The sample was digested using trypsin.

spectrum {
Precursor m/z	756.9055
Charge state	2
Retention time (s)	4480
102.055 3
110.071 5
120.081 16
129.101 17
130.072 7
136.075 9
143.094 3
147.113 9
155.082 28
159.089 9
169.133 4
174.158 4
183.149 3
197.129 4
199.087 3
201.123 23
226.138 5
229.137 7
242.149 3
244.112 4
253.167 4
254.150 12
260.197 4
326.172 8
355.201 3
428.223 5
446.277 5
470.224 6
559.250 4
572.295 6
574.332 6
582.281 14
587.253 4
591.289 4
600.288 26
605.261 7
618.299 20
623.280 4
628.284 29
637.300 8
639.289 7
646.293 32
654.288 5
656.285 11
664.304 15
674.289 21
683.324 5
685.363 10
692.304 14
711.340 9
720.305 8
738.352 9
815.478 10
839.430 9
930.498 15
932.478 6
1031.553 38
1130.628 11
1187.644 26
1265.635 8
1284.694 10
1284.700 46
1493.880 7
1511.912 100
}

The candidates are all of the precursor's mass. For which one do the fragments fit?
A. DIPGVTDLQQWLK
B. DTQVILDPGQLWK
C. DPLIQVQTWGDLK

(A)
Matched fragment ions of the b and y series: 11 for A, 3 for B and 4 for C.

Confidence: 0.99
Annotation: {"y8": 1031.55, "y10": 1187.64, "a2": 201.12, "y1-H2O": 129.10, "y7": 930.50, "int. PGV": 254.15, "y9": 1130.63, "y5-NH3": 685.36, "y6": 815.48, "y11": 1284.69, "y1": 147.11, "b3": 326.17, "y4": 574.33, "int. PGVTD": 470.22, "y3": 446.28, "y2": 260.20, "int. PGVT": 355.20}